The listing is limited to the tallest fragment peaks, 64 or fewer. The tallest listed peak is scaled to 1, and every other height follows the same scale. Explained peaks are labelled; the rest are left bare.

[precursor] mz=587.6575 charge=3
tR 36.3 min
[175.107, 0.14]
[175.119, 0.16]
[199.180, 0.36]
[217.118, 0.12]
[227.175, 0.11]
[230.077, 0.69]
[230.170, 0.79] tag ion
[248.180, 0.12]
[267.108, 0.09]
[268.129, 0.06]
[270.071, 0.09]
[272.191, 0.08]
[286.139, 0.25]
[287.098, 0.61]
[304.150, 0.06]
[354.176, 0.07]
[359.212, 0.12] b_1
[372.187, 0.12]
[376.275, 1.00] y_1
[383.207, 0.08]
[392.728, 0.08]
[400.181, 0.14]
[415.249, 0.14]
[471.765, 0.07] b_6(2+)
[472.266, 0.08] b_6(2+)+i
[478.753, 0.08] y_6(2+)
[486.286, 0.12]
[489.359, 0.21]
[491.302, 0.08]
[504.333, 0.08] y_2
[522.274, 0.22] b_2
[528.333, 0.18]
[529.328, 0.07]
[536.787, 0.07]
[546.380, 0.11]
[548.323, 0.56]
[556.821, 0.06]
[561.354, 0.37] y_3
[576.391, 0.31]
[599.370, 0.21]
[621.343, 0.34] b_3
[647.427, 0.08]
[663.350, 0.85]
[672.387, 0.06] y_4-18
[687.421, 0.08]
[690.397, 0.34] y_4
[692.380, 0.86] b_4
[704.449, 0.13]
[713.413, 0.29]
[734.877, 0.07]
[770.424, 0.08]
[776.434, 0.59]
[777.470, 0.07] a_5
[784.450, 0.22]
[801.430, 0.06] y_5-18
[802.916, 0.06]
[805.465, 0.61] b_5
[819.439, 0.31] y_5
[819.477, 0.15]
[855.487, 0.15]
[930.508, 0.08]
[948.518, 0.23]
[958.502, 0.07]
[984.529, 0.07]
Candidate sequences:
* (+229.16)-EYVALHEEGQK(+229.16) (near certain, 99%)
Formula: C73[13C]8H127N17[15N]2O24 | Theoretical neutral mass: 1759.9510 Da | Intensity explained: 38% | Backbone bonds with an ion: 10 of 10 | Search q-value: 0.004 | Source protein: UDP glycosyltransferase Dorothy (Ugt36A1, Q9NBD8) | Residues: 112-122 | Organism: Drosophila melanogaster

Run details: The sample material stems from Drosophila melanogaster. The sample: run type: fraction series; strain: w1118; material: thorax (skeletal muscle), male; mixed conditions: age 1 week and 8 weeks; fraction: 5. Protease: trypsin. Precursors were fragmented using HCD; instrument: Orbitrap Fusion.